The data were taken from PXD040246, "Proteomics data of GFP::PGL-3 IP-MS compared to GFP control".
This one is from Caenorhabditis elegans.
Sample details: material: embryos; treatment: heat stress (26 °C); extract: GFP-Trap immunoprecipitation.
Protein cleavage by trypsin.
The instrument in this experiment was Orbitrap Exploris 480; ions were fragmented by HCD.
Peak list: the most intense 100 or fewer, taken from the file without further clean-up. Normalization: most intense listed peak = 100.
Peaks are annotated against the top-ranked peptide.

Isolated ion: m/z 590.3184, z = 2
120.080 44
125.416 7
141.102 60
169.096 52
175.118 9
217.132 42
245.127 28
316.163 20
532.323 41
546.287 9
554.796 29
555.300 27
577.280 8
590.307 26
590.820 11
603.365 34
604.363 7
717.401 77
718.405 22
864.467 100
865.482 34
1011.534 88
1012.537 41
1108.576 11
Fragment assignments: 175.118 is y1 +R, 532.323 is y4 +PIF, 603.365 is y5 +A, 717.401 is y6 +N, 864.467 is y7 +F, 1011.534 is y8 +F, 1108.576 is y9 +P, 554.796 is y9++, 169.096 is b2 +AP, 316.163 is b3 +F, 577.280 is b5 +FN, 546.287 is y9-NH3++, 141.102 is a2, 217.132 is PF-CO internal, 245.127 is PF internal, 120.080 is imm F, 555.300 is y9++ iso1, 604.363 is y5 iso1, 718.405 is y6 iso1, 1012.537 is y8 iso1
First choice: APFFNAPIFR [very strong]
Modifications: none; Calculated monoisotopic mass: 1178.6237 Da; Matched intensity: 91%; From protein: Metallo-beta-lactamase domain-containing protein (ethe-1, O17636); Residues: 3-12; Taxon: Caenorhabditis elegans; Precursor neutral mass: 1178.622 Da